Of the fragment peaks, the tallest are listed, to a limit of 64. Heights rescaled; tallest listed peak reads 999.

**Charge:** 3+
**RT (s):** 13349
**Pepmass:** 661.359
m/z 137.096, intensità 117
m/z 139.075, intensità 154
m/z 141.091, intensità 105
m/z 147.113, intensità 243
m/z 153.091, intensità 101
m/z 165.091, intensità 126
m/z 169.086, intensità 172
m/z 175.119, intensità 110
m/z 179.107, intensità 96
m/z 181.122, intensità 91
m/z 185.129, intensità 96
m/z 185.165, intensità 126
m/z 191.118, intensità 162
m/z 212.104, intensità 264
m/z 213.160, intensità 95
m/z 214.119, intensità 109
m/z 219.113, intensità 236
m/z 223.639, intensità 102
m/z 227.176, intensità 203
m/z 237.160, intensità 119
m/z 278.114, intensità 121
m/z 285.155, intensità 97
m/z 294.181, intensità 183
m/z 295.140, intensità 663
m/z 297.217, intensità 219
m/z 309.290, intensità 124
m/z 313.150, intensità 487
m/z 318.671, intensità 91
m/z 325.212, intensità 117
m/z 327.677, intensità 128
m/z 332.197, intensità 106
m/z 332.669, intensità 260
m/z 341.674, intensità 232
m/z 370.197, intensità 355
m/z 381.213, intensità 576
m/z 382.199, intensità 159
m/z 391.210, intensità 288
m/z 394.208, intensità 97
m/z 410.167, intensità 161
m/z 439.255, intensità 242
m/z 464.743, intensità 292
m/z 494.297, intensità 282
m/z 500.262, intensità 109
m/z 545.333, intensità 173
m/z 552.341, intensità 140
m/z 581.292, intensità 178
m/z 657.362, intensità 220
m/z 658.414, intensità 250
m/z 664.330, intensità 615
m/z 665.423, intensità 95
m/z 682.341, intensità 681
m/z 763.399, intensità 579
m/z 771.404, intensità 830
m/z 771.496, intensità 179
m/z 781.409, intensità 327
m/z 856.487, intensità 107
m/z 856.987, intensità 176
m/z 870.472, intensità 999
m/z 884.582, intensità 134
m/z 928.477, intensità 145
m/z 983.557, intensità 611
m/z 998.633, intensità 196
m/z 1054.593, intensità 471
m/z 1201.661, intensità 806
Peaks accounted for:
147.113,y1+ +K
294.181,y2+ +F
381.213,y3+ +S
494.297,y4+ +I
657.362,y5+ +Y
771.404,y6+ +N
870.472,y7+ +V
983.557,y8+ +L
1054.593,y9+ +A
1201.661,y10+ +F
370.197,b3+ +[Acetyl]-VLD
581.292,b5+ +PN
682.341,b6+ +T
781.409,b7+ +V
928.477,b8+ +F
237.160,b2-H2O+
664.330,b6-H2O+
763.399,b7-H2O+
227.176,a2+
185.129,internal AL
185.165,internal LV-CO
191.118,internal FA-CO
212.104,internal PN
213.160,internal LV
214.119,internal VN
219.113,internal FA
278.114,internal NY
295.140,internal PNT-H2O
313.150,internal PNT
332.197,internal FAL
Call: [Acetyl]-VLDPNTVFALVNYISFK
Assignment confidence: 0.60
Observed mass: 1981.055 Da

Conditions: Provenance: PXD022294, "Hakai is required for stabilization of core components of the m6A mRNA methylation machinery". The origin of the sample is Drosophila melanogaster. The sample: strain: S2R+; material: cells; genotype: control knockdown (lacZ dsRNA). Protein digestion was performed with trypsin. MS instrument: Q Exactive Plus | fragmentation: HCD.